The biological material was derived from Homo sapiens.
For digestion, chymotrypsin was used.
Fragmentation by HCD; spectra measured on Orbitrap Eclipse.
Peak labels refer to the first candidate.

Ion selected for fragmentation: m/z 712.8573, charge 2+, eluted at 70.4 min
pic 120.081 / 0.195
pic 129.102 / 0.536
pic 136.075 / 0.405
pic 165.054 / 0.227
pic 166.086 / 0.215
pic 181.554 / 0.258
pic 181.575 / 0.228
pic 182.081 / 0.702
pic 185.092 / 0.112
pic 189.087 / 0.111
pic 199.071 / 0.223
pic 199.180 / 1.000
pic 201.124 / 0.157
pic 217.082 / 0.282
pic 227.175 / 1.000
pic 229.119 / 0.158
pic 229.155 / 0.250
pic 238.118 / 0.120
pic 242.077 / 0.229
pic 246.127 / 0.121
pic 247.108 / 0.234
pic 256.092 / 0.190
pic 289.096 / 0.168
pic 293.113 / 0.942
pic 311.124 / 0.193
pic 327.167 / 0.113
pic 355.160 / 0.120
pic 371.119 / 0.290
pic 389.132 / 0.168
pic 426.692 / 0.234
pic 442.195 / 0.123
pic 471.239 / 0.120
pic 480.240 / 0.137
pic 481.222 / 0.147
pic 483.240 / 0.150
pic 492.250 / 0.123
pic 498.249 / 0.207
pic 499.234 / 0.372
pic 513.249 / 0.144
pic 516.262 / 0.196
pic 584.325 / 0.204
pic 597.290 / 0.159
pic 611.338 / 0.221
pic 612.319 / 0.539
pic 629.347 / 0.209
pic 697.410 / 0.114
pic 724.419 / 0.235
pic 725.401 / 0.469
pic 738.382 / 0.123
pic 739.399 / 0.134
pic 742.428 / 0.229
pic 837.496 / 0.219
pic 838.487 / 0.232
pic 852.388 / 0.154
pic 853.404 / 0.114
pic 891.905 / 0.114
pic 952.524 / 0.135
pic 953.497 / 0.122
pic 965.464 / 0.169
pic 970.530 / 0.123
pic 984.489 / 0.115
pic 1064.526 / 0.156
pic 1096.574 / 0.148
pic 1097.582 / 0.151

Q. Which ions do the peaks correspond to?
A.
mz,ion
182.081,y1 +Y
311.124,y2 +E
289.096,b2 +QC[Carbamidomethyl]
516.262,b4 +KV
629.347,b5 +I
742.428,b6 +L
970.530,b8 +LD
293.113,y2-H2O
498.249,b4-H2O
499.234,b4-NH3
611.338,b5-H2O
612.319,b5-NH3
724.419,b6-H2O
725.401,b6-NH3
837.496,b7-H2O
838.487,b7-NH3
952.524,b8-H2O
953.497,b8-NH3
1096.574,b10-H2O
1097.582,b10-NH3
189.087,int SE-CO
199.071,int SE-H2O
199.180,int IL-CO
201.124,int LD-CO
217.082,int SE
227.175,int IL
229.119,int LD
389.132,int DGSE
136.075,immonium Y

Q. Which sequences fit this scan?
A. QC[Carbamidomethyl]KVILLDGSEY (0.99)

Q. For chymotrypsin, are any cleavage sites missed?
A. Missed after L6 and L7; count 2.

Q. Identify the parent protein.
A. Band 4.1-like protein 3 (EPB41L3, Q9Y2J2), residues 111 to 122.

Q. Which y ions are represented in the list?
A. y1 and y2.